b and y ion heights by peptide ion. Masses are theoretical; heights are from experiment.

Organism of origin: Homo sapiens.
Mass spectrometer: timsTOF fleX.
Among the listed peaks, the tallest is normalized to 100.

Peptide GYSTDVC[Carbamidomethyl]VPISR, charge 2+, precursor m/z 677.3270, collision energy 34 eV
623.267	74	b(6)
882.366	60	b(8)
945.482	100	y(8)
1046.530	100	y(9)
1133.562	32	y(10)

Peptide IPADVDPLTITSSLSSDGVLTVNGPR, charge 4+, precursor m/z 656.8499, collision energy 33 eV
643.352	16	y(6)
756.436	57	y(7)
821.440	14	b(8)
902.476	100	y(18)^2+
922.488	16	b(9)
1035.572	51	b(10)

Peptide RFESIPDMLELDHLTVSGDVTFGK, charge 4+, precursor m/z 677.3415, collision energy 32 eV
723.367	62	y(7)
810.399	52	y(8)
845.415	32	b(7)
909.468	16	y(9)
976.456	32	b(8)
988.985	68	y(18)^2+
1010.515	100	y(10)
1037.512	62	y(19)^2+
1123.599	17	y(11)

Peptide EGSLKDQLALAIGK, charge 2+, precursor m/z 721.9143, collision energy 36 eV
813.519	77	y(8)
871.452	73	b(8)
928.546	68	y(9)
942.489	64	b(9)
1055.573	100	b(10)
1056.641	70	y(10)
1126.610	45	b(11)

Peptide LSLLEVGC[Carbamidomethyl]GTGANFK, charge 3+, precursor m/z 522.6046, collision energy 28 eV
456.206	76	y(9)^2+
637.330	14	y(6)
694.352	44	y(7)
854.383	18	y(8)
911.404	100	y(9)
1010.472	44	y(10)
1030.524	49	b(10)

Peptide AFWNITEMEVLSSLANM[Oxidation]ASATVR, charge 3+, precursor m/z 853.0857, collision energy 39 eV
862.409	23	b(7)
865.420	82	y(8)
936.457	100	y(9)
963.469	39	y(18)^2+
993.450	61	b(8)
1049.541	37	y(10)
1122.492	51	b(9)
1136.573	13	y(11)
1223.605	14	y(12)
1421.677	44	b(12)

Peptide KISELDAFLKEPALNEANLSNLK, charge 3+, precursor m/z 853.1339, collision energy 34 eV
835.462	37	b(15)^2+
888.479	73	y(8)
900.996	79	y(16)^2+
935.501	100	b(17)^2+
1002.521	19	y(9)
1017.562	84	b(9)
1050.570	81	y(19)^2+

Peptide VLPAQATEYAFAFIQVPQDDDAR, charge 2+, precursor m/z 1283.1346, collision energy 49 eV
915.417	36	y(8)
1043.475	20	y(9)
1044.536	100	b(10)
1191.604	79	b(11)
1522.794	34	b(14)

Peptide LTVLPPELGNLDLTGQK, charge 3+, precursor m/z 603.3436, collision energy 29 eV
691.370	24	y(13)^2+
863.524	89	b(8)
888.479	100	y(8)
920.545	56	b(9)
945.500	100	y(9)
1034.588	91	b(10)
1058.584	47	y(10)

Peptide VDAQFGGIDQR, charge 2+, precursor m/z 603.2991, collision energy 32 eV
645.331	22	y(6)
903.421	26	b(9)
920.458	92	y(8)
991.496	44	y(9)
1106.522	100	y(10)

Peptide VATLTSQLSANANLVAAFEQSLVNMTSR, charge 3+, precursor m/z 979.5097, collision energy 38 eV
656.322	70	y(11)^2+
901.499	54	b(9)
907.467	56	y(8)
972.536	33	b(10)
1035.525	100	y(9)
1164.568	73	y(10)
1384.743	24	b(14)

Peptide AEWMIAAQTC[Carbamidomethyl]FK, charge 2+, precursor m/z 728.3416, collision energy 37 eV
773.365	14	b(7)
825.392	100	y(7)
938.476	38	y(8)
1069.517	15	y(9)
1255.596	35	y(10)

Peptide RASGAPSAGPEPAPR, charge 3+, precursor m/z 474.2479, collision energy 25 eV
666.357	50	y(6)
723.378	43	y(7)
881.448	18	y(9)
978.500	93	y(10)
981.475	100	b(11)

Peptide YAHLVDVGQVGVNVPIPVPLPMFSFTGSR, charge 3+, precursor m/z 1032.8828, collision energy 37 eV
855.436	4	b(8)
872.976	31	y(16)^2+
879.981	18	b(17)^2+
929.515	38	b(18)^2+
929.998	100	y(17)^2+
978.041	25	b(19)^2+
983.495	20	b(9)
1008.043	5	y(19)^2+
1029.482	35	y(9)
1034.583	34	b(20)^2+
1082.563	20	b(10)
1121.606	4	y(21)^2+
1139.584	11	b(11)
1239.619	11	y(11)
1338.688	26	y(12)